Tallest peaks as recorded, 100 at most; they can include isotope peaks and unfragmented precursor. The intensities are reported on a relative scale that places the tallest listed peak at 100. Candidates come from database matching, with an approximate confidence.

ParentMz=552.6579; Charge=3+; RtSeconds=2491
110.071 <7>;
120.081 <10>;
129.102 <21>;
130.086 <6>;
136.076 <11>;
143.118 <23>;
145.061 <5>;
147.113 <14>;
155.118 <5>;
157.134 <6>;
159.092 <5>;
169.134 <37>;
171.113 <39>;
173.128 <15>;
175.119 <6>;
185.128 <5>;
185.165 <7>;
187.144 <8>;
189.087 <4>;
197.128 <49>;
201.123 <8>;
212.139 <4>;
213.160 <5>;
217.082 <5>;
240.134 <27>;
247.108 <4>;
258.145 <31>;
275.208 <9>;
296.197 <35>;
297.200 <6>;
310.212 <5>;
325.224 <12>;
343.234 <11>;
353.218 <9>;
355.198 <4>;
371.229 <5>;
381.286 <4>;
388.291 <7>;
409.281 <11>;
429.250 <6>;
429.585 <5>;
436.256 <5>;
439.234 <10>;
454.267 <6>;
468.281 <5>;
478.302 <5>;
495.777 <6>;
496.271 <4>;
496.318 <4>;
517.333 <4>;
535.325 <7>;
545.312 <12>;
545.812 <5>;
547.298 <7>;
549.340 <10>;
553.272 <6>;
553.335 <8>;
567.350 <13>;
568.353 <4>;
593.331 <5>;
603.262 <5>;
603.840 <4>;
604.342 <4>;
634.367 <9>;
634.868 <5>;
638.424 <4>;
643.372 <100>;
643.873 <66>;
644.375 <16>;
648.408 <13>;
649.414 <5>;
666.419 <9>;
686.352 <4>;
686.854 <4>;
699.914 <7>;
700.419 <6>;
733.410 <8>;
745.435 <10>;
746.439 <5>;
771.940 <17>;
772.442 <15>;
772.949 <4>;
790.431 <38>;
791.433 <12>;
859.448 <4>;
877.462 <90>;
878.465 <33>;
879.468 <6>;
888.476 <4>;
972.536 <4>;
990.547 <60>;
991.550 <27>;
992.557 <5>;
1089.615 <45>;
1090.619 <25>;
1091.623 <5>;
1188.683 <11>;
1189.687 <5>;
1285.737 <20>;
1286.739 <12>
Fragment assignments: 147.113 y1 +K; 275.208 y2 +K; 388.291 y3 +L; 517.333 y4 +E; 733.410 y6 +SE; 790.431 y7 +G; 877.462 y8 +S; 439.234 y8++; 990.547 y9 +L; 495.777 y9++; 1089.615 y10 +V; 545.312 y10++; 1188.683 y11 +V; 1285.737 y12 +P; 643.372 y12++; 699.914 y13++ +L; 771.940 y15++ +GS; 171.113 b2 +LG; 258.145 b3 +S; 371.229 b4 +L; 468.281 b5 +P; 567.350 b6 +V; 666.419 b7 +V; 129.102 y1-H2O; 130.086 y1-NH3; 859.448 y8-H2O; 972.536 y9-H2O; 634.367 y12-H2O++; 240.134 b3-H2O; 353.218 b4-H2O; 549.340 b6-H2O; 648.408 b7-H2O; 143.118 a2; 343.234 a4; 638.424 a7; 145.061 int. GS; 169.134 int. PV-CO; 173.128 int. SL-CO; 185.165 int. VL-CO; 189.087 int. SE-CO; 197.128 int. PV; 201.123 int. SL; 213.160 int. VL; 217.082 int. SE; 296.197 int. PVV; 310.212 int. LPV; 355.198 int. GSLP; 409.281 int. LPVV; 553.335 int. PVVLSG; 297.200 int. PVV iso1; 545.812 y10++ iso1; 568.353 b6 iso1; 634.868 y12-H2O++ iso1; 643.873 y12++ iso1; 644.375 y12++ iso2; 649.414 b7-H2O iso1; 700.419 y13++ iso1; 772.442 y15++ iso1; 772.949 y15++ iso2; 791.433 y7 iso1; 878.465 y8 iso1; 879.468 y8 iso2; 991.550 y9 iso1; 992.557 y9 iso2; 1090.619 y10 iso1; 1091.623 y10 iso2; 1189.687 y11 iso1; 1286.739 y12 iso1
Suggested sequence: LGSLPVVLSGSEELKK (99%)
Modifications: none
Chemical formula: C74H130N18O24
Precursor error: +0.8 ppm
Backbone bonds with an ion: 14 of 15
Neutral mass: 1654.952 Da
Stretches of unproven order: S11-E12

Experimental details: Cleavage enzyme: trypsin. Instrument: Orbitrap Exploris 480 (fragmentation by HCD).